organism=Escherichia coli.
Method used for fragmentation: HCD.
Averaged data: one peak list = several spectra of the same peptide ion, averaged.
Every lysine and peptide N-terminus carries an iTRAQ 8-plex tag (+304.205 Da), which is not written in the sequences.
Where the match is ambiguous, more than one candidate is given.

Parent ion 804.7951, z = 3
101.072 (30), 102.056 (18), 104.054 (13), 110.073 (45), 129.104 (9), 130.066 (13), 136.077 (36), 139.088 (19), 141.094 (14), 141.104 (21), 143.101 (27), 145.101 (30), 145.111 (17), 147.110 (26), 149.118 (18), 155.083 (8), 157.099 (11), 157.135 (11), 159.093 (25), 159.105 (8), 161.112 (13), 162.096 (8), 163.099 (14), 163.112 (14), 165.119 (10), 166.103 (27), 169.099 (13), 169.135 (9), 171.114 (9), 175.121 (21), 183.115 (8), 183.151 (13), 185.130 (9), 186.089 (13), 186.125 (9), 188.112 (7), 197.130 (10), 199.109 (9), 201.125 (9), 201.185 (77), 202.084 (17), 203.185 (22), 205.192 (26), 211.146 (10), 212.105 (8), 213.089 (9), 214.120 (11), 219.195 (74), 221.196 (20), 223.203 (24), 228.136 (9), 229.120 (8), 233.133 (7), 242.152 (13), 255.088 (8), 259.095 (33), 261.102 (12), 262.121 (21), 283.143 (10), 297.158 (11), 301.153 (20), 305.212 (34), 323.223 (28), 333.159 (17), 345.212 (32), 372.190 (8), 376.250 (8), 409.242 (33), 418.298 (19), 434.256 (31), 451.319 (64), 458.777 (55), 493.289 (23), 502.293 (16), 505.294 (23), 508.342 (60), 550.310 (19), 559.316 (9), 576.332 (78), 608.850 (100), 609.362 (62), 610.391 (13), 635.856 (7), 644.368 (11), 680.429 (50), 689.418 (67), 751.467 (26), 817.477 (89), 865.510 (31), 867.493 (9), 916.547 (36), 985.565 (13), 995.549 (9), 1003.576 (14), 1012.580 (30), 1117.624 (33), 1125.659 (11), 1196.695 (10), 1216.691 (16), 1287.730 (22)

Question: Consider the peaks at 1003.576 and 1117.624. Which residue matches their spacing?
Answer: A difference of 114.048 is observed; it matches asparagine (N), residue mass 114.043.

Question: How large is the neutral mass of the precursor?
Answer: 2411.363 Da. Working: subtract the proton mass 1.00728 from the m/z, then multiply by 3.

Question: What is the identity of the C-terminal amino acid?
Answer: Lysine (K)

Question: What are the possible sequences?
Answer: EAAIQVSNVAIFNAATGK (0.99)

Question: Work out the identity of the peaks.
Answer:
b(5)	817.477
b(3)	576.332
b(4)	689.418
y(1)	451.319
y(2)	508.342
y(4)	680.429
b(6)	916.547
intact tag	305.212
b(8)	1117.624
y(6)	865.510
b(1)	434.256
imm Q	101.072
y(7)	1012.580
y(5)	751.467
b(2)	505.294
b(10)	1287.730
int. VSN	301.153
imm E	102.056
int. FNA	333.159
b(9)	1216.691
b(7)	1003.576
b(7)-18	985.565
y(8)	1125.659
y(9)	1196.695
int. VSN-18	283.143
y(7)-17	995.549
int. SNVA	372.190

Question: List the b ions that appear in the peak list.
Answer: b1, b2, b3, b4, b5, b6, b7, b8, b9 and b10.

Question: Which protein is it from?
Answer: Large ribosomal subunit protein uL24 (rplX, P60624), residues 62 to 79.

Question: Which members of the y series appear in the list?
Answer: y1, y2, y4, y5, y6, y7, y8 and y9.

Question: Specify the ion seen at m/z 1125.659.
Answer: Peak m/z 1125.659 -> y(8): the last 8 residues (IFNAATGK), charge 1+.